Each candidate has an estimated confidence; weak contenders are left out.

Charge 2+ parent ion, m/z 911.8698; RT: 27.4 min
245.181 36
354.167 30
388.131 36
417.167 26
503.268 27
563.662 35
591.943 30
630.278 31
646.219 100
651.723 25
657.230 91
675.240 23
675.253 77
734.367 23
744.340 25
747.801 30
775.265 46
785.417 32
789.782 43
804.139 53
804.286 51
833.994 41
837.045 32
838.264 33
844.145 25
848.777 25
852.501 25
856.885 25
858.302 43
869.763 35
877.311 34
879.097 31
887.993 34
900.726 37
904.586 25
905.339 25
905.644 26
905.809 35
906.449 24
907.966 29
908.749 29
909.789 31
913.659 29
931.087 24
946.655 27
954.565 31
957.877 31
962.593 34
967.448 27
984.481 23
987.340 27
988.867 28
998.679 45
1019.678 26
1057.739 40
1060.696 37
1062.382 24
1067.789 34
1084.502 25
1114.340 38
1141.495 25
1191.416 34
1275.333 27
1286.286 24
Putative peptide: ASEEEEEEEEEEELL, 0.99
Mods: none; Theoretical neutral mass: 1821.7164 Da; Precursor mass error: +4.8 ppm; Matched intensity: 17%; Bonds covered: 7 of 14; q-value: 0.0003; Protein match: Transcription termination factor 4, mitochondrial (Mterf4, Q8BVN4); Protein's organism: Mus musculus; Neutral mass: 1821.725 Da; Order not fixed by the main ion series: A1-E4
Annotation: 245.181 is y2; 417.167 is b4; 503.268 is y4; 657.230 is b6-H2O; 675.253 is b6; 804.286 is b7; 1062.382 is b9; 1191.416 is b10

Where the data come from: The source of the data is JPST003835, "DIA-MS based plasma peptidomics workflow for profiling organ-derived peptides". Derived from Mus musculus. Sample conditions: material: kidney; extract: endogenous peptide extract. There was no protease digestion in this experiment. MS instrument: timsTOF HT.